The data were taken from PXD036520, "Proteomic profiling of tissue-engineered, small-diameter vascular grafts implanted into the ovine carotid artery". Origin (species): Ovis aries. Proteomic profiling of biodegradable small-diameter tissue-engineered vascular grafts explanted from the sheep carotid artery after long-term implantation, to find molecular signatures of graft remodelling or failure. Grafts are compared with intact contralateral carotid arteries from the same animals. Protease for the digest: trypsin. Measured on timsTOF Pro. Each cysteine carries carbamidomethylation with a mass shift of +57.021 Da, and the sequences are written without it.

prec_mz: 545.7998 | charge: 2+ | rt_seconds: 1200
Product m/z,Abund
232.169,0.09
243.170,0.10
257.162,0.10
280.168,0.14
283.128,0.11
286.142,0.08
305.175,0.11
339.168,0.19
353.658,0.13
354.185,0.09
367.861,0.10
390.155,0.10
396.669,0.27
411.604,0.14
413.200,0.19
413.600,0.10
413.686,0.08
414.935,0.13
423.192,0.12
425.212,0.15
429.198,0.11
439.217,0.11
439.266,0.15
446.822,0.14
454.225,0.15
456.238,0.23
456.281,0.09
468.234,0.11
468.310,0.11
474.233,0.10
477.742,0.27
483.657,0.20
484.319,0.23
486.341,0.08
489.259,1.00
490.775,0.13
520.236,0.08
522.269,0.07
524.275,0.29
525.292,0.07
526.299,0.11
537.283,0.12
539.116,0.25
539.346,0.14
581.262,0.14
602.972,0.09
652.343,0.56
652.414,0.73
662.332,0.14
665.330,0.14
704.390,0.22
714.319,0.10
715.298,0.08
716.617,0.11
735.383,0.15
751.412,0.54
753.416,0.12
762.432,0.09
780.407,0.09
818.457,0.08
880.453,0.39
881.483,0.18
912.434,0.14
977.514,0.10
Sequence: IPEVQVYSR (high, 99%)
Modified residues: none | Formula: C49H79N13O15 | Monoisotopic mass: 1089.5819 Da | Explained intensity: 29% | Backbone bonds with an ion: 6 of 8 | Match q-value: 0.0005 | Residues the ladder does not order: Y7-R9
Ions assigned: 489.259 (y8 2+), 652.343 (y5), 751.412 (y6), 880.453 (y7), 524.275 (y4), 425.212 (y3), 537.283 (precursor-NH3 2+), 977.514 (y8)